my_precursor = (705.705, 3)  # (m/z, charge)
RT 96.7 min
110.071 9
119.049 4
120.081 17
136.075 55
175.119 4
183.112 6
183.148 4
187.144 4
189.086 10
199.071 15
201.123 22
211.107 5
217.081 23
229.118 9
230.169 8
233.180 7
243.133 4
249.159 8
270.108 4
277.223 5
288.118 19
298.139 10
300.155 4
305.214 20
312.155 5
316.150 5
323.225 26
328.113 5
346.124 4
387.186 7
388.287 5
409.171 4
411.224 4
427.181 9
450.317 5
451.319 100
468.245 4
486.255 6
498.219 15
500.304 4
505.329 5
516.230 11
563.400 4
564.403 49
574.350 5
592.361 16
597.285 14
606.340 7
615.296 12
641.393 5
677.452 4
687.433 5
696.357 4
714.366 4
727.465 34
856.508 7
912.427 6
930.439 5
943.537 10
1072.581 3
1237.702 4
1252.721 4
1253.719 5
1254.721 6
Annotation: y1 (451.319), y2 (564.403), y3 (727.465), y4 (856.508), y5 (943.537), y6 (1072.581), b2 (229.118), b3 (316.150), b5 (516.230), b6 (615.296), b7 (714.366), b9 (930.439), b2-H2O (211.107), b3-H2O (298.139), b4-H2O (427.181), b5-H2O (498.219), b6-H2O (597.285), b7-H2O (696.357), b9-H2O (912.427), a2 (201.123), int. SE-CO (189.086), int. SE-H2O (199.071), int. SE (217.081), int. LE (243.133), int. SEA-H2O (270.108), int. SEA (288.118), int. EAV (300.155), int. ESE-H2O (328.113), int. ESE (346.124), int. VSEA (387.186), Y immonium (136.075), tag ion (305.214)
Candidate: EVSEAVVDTLESEYLK[TMTpro]
Estimated probability: 99%
Runners-up: nothing close
Modified residues: a TMTpro tag on K16; Formula: C87[13C]7H152N18[15N]2O34; Calculated mass: 2114.0955 Da; Matched intensity: 71%; From protein: Basement membrane-specific heparan sulfate proteoglycan core protein (HSPG2, P98160); Protein's organism: Homo sapiens

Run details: The sample is from Homo sapiens. Proteins were proteolysed with trypsin. The peptide ions were fragmented by HCD; the mass spectrometer was Orbitrap Exploris 480.